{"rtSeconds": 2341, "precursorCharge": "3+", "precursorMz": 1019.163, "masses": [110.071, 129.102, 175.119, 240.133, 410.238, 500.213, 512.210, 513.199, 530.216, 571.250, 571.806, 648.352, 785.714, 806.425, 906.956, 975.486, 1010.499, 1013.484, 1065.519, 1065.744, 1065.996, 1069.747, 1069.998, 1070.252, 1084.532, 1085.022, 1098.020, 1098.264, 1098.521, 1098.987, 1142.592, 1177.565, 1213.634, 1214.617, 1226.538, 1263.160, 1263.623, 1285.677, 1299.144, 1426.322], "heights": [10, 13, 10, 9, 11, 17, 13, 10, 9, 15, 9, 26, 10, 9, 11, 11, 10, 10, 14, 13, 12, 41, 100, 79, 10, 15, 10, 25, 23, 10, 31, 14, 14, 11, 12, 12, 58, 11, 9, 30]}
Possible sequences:
1. GDGQTAPDAAELTGN[Deamidated]MAGLAAPDWAEGLKAR, 30%
2. GDGQTAPDAAELTGNMAGLAAPDWAEGLKAR selected as M+1, 15%
The 1 Da shift has two readings: isotope or deamidation.
Peak assignments, assuming the first: {"y_1+": 175.119, "y_10+": 1142.592, "y_10++": 571.806, "y_11+": 1213.634, "y_25++": 1263.623, "y_26++": 1299.144, "b_6+": 530.216, "b_6-H2O+": 512.210, "b_6-NH3+": 513.199, "precursor-NH3+++": 1013.484, "AAP internal": 240.133}

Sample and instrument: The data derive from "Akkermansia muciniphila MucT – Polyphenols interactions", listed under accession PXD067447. Sample species: Akkermansia muciniphila ATCC BAA-835. Recorded for this sample: strain: MucT (ATCC BAA-835); material: cells; medium: basal medium; treatment: vehicle control; time: 12 h. Enzyme: trypsin. The instrument was Orbitrap Exploris 480, and the fragmentation method was HCD.